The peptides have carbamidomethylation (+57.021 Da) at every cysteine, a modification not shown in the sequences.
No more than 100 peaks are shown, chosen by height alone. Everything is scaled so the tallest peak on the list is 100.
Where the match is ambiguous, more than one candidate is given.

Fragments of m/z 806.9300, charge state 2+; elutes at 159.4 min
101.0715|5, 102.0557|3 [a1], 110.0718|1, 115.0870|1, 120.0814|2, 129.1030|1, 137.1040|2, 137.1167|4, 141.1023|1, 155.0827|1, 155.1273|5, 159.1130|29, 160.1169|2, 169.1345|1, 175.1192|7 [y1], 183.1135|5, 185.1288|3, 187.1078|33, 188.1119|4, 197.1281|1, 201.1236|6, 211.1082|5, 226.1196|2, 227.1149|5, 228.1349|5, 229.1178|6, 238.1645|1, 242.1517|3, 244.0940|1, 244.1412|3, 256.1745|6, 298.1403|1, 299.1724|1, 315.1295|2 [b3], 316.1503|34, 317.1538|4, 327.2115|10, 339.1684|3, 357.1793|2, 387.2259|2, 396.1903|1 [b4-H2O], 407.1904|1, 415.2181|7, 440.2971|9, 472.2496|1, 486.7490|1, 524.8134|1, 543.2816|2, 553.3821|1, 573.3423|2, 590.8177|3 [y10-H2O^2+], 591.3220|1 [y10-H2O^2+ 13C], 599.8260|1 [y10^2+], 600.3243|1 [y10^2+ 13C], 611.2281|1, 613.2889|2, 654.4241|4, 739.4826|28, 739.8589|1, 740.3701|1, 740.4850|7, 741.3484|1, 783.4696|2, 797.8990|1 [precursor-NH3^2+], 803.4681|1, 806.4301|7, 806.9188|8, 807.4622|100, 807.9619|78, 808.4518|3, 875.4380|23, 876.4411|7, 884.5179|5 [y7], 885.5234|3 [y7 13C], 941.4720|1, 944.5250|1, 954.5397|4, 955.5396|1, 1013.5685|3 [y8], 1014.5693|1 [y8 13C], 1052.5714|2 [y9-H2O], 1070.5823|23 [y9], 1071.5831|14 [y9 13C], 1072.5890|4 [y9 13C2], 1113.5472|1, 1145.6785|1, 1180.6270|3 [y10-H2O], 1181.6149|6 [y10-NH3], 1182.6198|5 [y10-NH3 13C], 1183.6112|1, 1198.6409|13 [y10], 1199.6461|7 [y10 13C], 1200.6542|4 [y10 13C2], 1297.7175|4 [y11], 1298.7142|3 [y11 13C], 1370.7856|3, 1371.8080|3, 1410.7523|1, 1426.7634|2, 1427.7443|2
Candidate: EGQVQGESQPLKRR with an M+1 precursor, fairly confident, 85%; something unlisted, doubtful, 15%
PTMs: none
Elemental formula: C66H114N24O23
Calculated mass: 1610.8489 Da
Explained intensity: 19%
Bond coverage: 6 of 13
Order not fixed by the main ion series: E1-Q3, S8-R13

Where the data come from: The material is from Homo sapiens. The sample: material: formalin-fixed paraffin-embedded tumor tissue; clinical group: diffuse large B-cell lymphoma; mixed: patient tumor and super-SILAC cell line standard; extract: tryptic peptides, strong anion exchange fractionation. Precursor fragmentation: HCD.